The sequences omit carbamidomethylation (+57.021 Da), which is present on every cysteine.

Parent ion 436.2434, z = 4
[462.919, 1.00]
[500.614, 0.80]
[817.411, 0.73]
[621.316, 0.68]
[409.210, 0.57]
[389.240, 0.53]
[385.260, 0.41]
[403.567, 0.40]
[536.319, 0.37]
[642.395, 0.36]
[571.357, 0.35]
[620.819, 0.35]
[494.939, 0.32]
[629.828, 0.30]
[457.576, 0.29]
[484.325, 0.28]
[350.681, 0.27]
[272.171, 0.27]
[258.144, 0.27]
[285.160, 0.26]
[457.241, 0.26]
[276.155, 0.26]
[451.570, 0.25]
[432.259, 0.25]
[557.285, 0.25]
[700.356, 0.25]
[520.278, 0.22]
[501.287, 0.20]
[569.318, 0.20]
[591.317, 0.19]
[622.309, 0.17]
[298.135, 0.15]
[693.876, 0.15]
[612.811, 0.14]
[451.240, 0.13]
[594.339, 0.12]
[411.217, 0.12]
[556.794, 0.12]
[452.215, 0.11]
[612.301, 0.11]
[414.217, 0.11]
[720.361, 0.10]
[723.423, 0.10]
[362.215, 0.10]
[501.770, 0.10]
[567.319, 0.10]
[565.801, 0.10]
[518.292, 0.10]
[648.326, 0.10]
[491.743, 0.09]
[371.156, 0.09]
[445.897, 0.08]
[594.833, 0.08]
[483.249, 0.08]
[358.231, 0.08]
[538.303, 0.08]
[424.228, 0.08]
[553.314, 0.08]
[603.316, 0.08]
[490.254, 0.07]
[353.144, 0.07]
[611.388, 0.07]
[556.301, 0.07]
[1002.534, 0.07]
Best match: EILKQQGKPEAMLEK (50%); or ELLKQQGKPEAMLEK (50%)
Precursor neutral mass: 1740.944 Da
Assigned peaks for the leading candidate:
276.16 y2 +EK
389.24 y3 +L
520.28 y4 +M
591.32 y5 +A
720.36 y6 +E
817.41 y7 +P
409.21 y7²⁺
1002.53 y9 +GK
501.77 y9²⁺
565.80 y10²⁺ +Q
629.83 y11²⁺ +Q
693.88 y12²⁺ +K
462.92 y12³⁺
500.61 y13³⁺ +L
538.30 y14³⁺ +I
258.14 y2-H2O
556.79 y10-H2O²⁺
557.29 y10-NH3²⁺
620.82 y11-H2O²⁺
621.32 y11-NH3²⁺
567.32 b10-H2O²⁺

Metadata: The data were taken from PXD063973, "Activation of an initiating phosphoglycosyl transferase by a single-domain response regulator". The sample material stems from Myxococcus xanthus DK 1622. Conditions of this sample: strain: DK1622 background; material: cells. Digestion was done with trypsin. Run on Orbitrap Exploris 480, fragmented with HCD.